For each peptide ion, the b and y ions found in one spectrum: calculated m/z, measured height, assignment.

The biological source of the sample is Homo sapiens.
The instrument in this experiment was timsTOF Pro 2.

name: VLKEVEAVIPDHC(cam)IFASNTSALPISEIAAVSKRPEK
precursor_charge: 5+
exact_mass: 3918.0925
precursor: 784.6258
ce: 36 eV
Mz: [762.941, 954.998, 657.872, 868.514, 819.483, 911.482, 569.366, 434.761, 470.297, 714.414, 698.408, 898.517, 769.445, 385.226, 341.255, 491.303, 875.963, 657.404, 843.505, 1227.706, 914.542, 1427.822, 1012.019, 529.309, 493.293, 949.041, 1314.738, 855.001, 744.436, 802.429, 1603.851, 1098.663, 276.155, 614.356, 985.579, 373.208, 539.829, 981.598, 1524.874]
I: [100, 35, 34, 33, 30, 29, 29, 28, 28, 27, 25, 24, 23, 22, 17, 17, 15, 14, 14, 14, 13, 13, 11, 10, 10, 10, 10, 9, 8, 8, 6, 5, 5, 4, 4, 4, 4, 4, 4]
label: ["y14++", "b17++", "y12++", "b8+", "y15++", "b16++", "b5+", "b8++", "b4+", "y13++", "b6+", "y17++", "b7+", "b7++", "b3+", "b9++", "b15++", "y5+", "y7+", "y11+", "y8+", "y13+", "b18++", "y4+", "y9++", "y18++", "y12+", "y16++", "y6+", "b14++", "b14+", "y10+", "y2+", "y11++", "y9+", "y3+", "b10++", "b9+", "y14+"]

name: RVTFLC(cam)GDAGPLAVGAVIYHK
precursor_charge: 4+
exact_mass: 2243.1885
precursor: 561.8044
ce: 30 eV
Mz: [886.515, 357.224, 584.348, 617.377, 447.235, 479.279, 504.293, 1077.515, 777.408, 787.446, 957.552, 659.388, 1287.651, 560.319, 679.848, 1070.636, 1224.710, 949.456]
I: [100, 76, 73, 65, 55, 54, 53, 52, 51, 41, 37, 36, 26, 13, 12, 12, 12, 11]
label: ["y8+", "b3+", "y11++", "b5+", "y3+", "y9++", "b4+", "b10+", "b6+", "y7+", "y9+", "y5+", "b12+", "y4+", "b13++", "y10+", "y12+", "b8+"]

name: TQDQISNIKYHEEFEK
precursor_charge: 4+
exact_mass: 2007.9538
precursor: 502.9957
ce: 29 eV
Mz: [586.283, 1222.610, 423.224, 818.368, 712.346, 276.155, 473.199, 491.219, 1109.526, 668.830, 611.809, 555.267, 681.309, 345.140, 552.266, 981.431]
I: [100, 83, 80, 76, 73, 71, 69, 68, 59, 51, 44, 42, 37, 20, 19, 19]
label: ["b5+", "y9+", "y3+", "y6+", "y11++", "y2+", "b4+", "y7++", "y8+", "y10++", "y9++", "y8++", "y5+", "b3+", "y4+", "y7+"]

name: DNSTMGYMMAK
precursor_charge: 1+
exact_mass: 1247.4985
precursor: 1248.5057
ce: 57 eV
Mz: [349.190, 606.219, 769.282, 1133.479, 549.197, 643.294, 900.323, 1031.363, 480.231, 700.316, 831.356, 1102.400]
I: [100, 92, 84, 84, 77, 73, 31, 22, 19, 17, 17, 16]
label: ["y3+", "b6+", "b7+", "y10+", "b5+", "y5+", "b8+", "b9+", "y4+", "y6+", "y7+", "b10+"]

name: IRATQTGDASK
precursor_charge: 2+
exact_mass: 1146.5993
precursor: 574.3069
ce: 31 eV
Mz: [570.336, 843.432, 1001.501, 914.469, 578.278, 270.192, 234.145, 807.384, 878.421, 477.230, 305.182, 671.383, 706.337, 442.277, 420.209, 728.405]
I: [100, 97, 97, 88, 63, 60, 54, 52, 50, 49, 41, 33, 33, 16, 15, 13]
label: ["b5+", "b8+", "b10+", "b9+", "y6+", "b2+", "y2+", "y8+", "y9+", "y5+", "y3+", "b6+", "y7+", "b4+", "y4+", "b7+"]

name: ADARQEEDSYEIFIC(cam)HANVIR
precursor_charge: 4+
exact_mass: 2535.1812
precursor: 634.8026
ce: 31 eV
Mz: [501.710, 572.352, 355.209, 491.766, 709.410, 565.300, 686.364, 458.194, 501.314, 621.842, 800.353, 1002.412]
I: [100, 91, 88, 86, 79, 70, 68, 61, 45, 39, 36, 27]
label: ["b9++", "y5+", "y6++", "y8++", "y6+", "y9++", "y11++", "b8++", "y4+", "y10++", "b7+", "b9+"]